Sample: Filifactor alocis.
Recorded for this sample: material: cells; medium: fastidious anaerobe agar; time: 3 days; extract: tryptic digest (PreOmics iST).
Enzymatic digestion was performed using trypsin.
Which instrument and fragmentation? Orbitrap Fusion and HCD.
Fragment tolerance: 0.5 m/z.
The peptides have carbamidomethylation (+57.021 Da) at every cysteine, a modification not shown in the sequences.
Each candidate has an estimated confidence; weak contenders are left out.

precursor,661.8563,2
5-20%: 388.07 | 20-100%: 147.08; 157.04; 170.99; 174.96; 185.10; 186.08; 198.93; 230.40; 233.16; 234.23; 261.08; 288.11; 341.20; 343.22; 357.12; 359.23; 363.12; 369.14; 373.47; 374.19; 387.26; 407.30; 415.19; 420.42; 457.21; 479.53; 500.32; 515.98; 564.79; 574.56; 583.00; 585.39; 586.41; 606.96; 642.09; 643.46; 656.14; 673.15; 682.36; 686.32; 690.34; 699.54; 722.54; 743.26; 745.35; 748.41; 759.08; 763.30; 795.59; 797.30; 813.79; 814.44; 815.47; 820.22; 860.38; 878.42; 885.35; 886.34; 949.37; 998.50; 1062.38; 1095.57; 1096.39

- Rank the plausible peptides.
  {"IFLADGDALIM[+15.9949]K": "99%"}

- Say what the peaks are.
  y1 (147.08), y3 (407.30), y7 (763.30), y8 (878.42), y9 (949.37), y10 (1062.38), b2 (261.08), b3 (374.19), y7-H2O (745.35), y8-H2O (860.38), a2 (233.16)